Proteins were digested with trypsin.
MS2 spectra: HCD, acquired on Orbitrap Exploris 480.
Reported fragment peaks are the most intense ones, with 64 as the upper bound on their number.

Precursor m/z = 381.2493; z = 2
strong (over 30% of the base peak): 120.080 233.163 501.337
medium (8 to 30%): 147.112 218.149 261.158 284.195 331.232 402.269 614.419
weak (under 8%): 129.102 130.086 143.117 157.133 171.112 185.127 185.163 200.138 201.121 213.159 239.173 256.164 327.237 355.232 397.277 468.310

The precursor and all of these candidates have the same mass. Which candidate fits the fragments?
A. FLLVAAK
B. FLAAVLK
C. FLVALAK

C, FLVALAK. Matched b and y ions: 5 for A, 4 for B and 7 for C.

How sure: very strong
Fragment assignments: 120.08 = imm(F); 129.10 = y1-H2O; 130.09 = y1-NH3; 143.12 = VA-CO internal; 147.11 = y1; 157.13 = AL-CO internal; 171.11 = VA internal; 185.13 = AL internal; 185.16 = LV-CO internal; 200.14 = y2-H2O; 201.12 = y2-NH3; 213.16 = LV internal; 218.15 = y2; 233.16 = a2; 256.16 = ALA internal; 261.16 = b2; 284.20 = LVA internal; 331.23 = y3; 355.23 = VALA internal; 397.28 = LVAL internal; 402.27 = y4; 501.34 = y5; 614.42 = y6